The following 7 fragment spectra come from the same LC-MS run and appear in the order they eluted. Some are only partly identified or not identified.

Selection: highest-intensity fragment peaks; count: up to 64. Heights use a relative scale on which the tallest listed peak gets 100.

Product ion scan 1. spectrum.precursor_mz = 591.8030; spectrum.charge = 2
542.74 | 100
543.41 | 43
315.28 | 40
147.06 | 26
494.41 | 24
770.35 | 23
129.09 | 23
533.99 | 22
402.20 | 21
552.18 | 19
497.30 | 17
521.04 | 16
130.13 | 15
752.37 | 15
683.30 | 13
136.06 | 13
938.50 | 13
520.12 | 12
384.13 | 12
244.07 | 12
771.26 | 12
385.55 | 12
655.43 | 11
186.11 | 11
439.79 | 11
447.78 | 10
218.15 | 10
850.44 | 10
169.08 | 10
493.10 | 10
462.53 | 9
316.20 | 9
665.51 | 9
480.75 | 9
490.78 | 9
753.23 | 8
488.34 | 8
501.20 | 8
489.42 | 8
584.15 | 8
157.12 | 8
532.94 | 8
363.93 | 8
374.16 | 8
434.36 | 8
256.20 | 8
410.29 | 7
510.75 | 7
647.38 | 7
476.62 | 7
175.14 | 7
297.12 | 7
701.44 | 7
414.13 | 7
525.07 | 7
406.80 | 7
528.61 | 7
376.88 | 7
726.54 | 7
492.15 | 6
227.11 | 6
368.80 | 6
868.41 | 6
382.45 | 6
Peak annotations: 147.06 y1; 218.15 y2; 315.28 y3; 402.20 y4; 501.20 y5; 701.44 y7; 868.41 b8; 384.13 b4-H3PO4; 497.30 b5-H3PO4; 584.15 b6-H3PO4; 770.35 b8-H3PO4; 850.44 b8-H2O; 434.36 b9-H3PO4 2+; 938.50 b10-H3PO4; 129.09 a1 or y1-H2O; 683.30 b7-H3PO4 or y7-H2O; 542.74 prec-H3PO4 2+; 771.26 b8-H3PO4 M+1
Best hit: RS(+79.97)ASISVSPAK
Estimated confidence: more likely than not
Other contenders: RSAS(+79.97)ISVSPAK - less likely; RSASISVS(+79.97)PAK - less likely
Protein match: DNA replication ATP-dependent helicase/nuclease DNA2 (DNA2, P38859)
Protein positions: 10-20

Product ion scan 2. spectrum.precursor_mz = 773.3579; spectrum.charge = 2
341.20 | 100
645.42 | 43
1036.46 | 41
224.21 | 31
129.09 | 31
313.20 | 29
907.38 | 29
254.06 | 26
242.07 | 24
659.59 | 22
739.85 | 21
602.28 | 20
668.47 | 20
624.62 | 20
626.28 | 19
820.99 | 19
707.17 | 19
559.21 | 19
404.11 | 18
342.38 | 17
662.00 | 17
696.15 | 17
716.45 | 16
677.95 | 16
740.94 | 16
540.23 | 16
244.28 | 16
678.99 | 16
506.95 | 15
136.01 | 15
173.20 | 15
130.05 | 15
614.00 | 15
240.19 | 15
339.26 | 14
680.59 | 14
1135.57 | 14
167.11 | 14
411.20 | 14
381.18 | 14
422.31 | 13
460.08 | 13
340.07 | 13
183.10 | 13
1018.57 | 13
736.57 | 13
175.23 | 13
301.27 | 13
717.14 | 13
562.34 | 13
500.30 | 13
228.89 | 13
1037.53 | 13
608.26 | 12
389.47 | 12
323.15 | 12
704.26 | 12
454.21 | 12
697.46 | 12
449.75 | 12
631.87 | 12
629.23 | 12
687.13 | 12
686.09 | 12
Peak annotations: 244.28 y2; 341.20 y3; 707.17 y6; 907.38 y8; 454.21 y8 2+; 1036.46 y9; 1135.57 y10; 411.20 b4; 129.09 y1-H2O; 323.15 y3-H2O; 645.42 y12-H3PO4 2+; 242.07 b3-H3PO4; 313.20 b4-H3PO4; 1037.53 y9 M+1
Best hit: AST(+79.97)AVESLDNHPPK
Estimated confidence: more likely than not
Other contenders: AS(+79.97)TAVESLDNHPPK - less likely
Protein match: Inorganic phosphate transporter PHO84 (PHO84, P25297)
Protein positions: 315-328

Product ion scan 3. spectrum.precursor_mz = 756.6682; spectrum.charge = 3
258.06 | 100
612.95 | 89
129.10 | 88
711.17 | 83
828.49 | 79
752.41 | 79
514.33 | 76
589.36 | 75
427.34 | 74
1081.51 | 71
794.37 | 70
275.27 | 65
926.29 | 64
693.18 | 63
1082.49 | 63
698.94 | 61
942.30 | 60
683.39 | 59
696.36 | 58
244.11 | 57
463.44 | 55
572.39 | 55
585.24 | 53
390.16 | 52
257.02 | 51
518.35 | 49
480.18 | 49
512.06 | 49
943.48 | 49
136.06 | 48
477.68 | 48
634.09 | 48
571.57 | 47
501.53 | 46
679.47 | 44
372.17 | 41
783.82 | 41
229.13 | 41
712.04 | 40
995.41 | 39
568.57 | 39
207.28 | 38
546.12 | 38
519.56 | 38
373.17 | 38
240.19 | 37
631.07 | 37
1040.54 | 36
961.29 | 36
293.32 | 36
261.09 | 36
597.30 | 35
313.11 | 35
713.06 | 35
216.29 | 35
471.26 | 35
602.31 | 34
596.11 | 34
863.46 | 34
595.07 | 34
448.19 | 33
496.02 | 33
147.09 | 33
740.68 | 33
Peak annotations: 147.09 y1; 275.27 y2; 390.16 y3; 518.35 y4; 589.36 y5; 752.41 y6; 1081.51 y9; 244.11 b2; 711.17 b6; 926.29 b8; 1040.54 b9; 129.10 a1 or y1-H2O; 136.06 Imm-Y; 712.04 b6 M+1
Best hit: RSNS(+79.97)SVTNNFSNQYAQDQK
Estimated confidence: about even
Other contenders: RS(+79.97)NSSVTNNFSNQYAQDQK - less likely
Protein match: Suppressor protein MPT5 (MPT5, P39016)
Protein positions: 671-689

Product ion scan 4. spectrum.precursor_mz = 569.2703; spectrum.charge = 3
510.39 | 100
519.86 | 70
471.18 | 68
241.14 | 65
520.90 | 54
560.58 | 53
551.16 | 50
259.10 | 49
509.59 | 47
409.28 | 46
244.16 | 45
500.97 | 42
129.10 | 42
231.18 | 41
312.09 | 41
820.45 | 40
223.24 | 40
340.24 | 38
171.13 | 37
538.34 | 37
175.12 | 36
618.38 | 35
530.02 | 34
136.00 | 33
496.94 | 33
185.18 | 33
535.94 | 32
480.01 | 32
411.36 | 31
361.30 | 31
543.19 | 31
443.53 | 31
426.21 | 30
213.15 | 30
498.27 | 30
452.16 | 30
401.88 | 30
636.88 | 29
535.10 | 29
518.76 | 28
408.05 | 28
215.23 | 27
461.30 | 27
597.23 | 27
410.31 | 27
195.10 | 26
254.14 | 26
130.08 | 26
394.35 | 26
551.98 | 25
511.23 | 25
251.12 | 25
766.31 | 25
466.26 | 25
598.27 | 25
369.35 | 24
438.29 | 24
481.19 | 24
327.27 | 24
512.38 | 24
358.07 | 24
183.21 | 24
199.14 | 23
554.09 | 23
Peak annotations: 175.12 y1; 312.09 y2; 409.28 y3; 510.39 y4; 597.23 y5; 618.38 y11 2+; 259.10 b2; 358.07 b3; 471.18 b4; 766.31 b14 2+; 369.35 y7-H3PO4 2+; 231.18 a2; 511.23 y4 M+1
Best hit: EEVLTPTTS(+79.97)ASTPHR
Estimated confidence: less likely
Other contenders: EEVLT(+79.97)PTTSASTPHR - less likely; EEVLTPTT(+79.97)SASTPHR - less likely; EEVLTPT(+79.97)TSASTPHR - less likely
Protein match: Low affinity vacuolar monovalent cation/H(+) antiporter (VNX1, P42839)
Protein positions: 22-36

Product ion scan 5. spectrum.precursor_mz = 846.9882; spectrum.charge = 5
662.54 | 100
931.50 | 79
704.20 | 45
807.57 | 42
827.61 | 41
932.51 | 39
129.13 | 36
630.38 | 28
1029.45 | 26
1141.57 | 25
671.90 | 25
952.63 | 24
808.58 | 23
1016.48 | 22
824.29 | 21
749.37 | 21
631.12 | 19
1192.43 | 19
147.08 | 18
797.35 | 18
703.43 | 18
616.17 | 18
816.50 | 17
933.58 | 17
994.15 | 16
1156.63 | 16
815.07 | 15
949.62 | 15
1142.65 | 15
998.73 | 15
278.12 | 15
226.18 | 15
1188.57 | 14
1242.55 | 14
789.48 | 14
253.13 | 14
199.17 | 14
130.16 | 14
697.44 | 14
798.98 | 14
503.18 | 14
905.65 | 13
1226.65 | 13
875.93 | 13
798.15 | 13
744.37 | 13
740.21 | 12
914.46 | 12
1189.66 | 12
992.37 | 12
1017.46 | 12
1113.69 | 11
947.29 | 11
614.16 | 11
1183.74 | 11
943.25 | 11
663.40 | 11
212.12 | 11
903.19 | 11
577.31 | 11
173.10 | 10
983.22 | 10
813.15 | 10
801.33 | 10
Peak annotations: 147.08 y1; 1188.57 y11; 807.57 y15 2+; 801.33 b6; 914.46 b7; 1029.45 b8; 1183.74 b20 2+; 789.48 b20 3+; 253.13 b2-H2O; 503.18 b4-H3PO4; 616.17 b5-H3PO4; 703.43 b6-H3PO4; 816.50 b7-H3PO4; 931.50 b8-H3PO4; 1141.57 b10-H3PO4; 129.13 a1 or y1-H2O; 827.61 prec-H3PO4 5+; 932.51 b8-H3PO4 M+1; 1142.65 b10-H3PO4 M+1; 1189.66 y11 M+1
Best hit: RNYS(+79.97)ISIDPLHDNSNNNTDDDHPNTITSPRPNSTSNK
Estimated confidence: highly likely
Other contenders: RNYSIS(+79.97)IDPLHDNSNNNTDDDHPNTITSPRPNSTSNK - less likely
Intensity explained: 38%
Protein match: Phosphatidylinositol 4-phosphate 5-kinase MSS4 (MSS4, P38994)
Protein positions: 108-144

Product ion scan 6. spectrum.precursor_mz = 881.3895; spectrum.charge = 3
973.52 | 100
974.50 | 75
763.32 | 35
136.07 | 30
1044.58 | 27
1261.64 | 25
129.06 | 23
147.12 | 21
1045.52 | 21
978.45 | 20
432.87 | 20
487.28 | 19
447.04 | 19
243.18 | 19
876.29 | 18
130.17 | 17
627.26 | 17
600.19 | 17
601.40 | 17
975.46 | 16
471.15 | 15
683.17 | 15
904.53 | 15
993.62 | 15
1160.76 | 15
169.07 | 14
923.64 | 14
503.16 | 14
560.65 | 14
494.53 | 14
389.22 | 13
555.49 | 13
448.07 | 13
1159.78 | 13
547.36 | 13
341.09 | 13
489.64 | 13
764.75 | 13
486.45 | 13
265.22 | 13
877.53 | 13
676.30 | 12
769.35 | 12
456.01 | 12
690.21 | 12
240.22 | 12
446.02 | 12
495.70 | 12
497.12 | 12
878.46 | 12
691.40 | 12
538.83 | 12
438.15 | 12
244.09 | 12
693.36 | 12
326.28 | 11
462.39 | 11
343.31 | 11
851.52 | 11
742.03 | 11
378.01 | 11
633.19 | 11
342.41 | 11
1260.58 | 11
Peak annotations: 343.31 y3; 471.15 y4; 600.19 y5; 763.32 y6; 876.29 y7; 973.52 y8; 487.28 y8 2+; 1044.58 y9; 1260.58 y11; 769.35 y13 2+; 342.41 b6-H3PO4 2+; 693.36 b12-H3PO4 2+; 136.07 Imm-Y; 974.50 y8 M+1; 1045.52 y9 M+1
Best hit: QRS(+79.97)QSNASS(+79.97)IYTDAPLYEQPAR
Estimated confidence: less likely
Other contenders: QRSQS(+79.97)NASS(+79.97)IYTDAPLYEQPAR - less likely; QRS(+79.97)QSNAS(+79.97)SIYTDAPLYEQPAR - less likely; QRSQS(+79.97)NAS(+79.97)SIYTDAPLYEQPAR - less likely

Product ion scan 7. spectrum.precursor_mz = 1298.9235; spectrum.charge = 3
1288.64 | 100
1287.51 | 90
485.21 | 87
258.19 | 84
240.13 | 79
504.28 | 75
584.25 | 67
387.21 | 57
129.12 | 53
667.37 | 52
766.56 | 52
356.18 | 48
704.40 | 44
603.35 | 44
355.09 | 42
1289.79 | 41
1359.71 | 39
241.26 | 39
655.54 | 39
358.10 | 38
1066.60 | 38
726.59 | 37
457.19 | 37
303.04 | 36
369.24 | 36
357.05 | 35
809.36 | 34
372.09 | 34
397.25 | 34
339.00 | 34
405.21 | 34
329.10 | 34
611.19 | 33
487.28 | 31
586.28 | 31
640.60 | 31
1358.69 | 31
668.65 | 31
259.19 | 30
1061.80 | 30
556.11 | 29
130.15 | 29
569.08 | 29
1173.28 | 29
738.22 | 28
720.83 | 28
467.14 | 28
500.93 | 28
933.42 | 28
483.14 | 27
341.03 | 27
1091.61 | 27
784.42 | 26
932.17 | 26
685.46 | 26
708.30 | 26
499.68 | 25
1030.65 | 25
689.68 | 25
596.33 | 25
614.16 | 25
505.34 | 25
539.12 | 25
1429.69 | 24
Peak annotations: 405.21 y3; 504.28 y4; 603.35 y5; 704.40 y6; 1287.51 y11; 1358.69 y12; 1429.69 y13; 258.19 b2; 485.21 b4; 500.93 b8 2+; 129.12 y1-H2O; 240.13 b2-H2O; 596.33 b5-H2O; 329.10 a3; 467.14 y8 2+ or b4-H2O; 505.34 y4 M+1
Best hit: EQVKEEEQT(+79.97)AEELEQEQDNVAAPEEEVTVVEEK
Estimated confidence: highly likely
Intensity explained: 32%
Protein match: RNA polymerase II degradation factor 1 (DEF1, P35732)
Protein positions: 330-362

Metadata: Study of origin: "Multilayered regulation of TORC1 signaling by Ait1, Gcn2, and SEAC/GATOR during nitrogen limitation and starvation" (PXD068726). organism=Saccharomyces cerevisiae. Protease used: trypsin. Acquired on Orbitrap Fusion Lumos. Fragment m/z values are accurate only to about 0.5.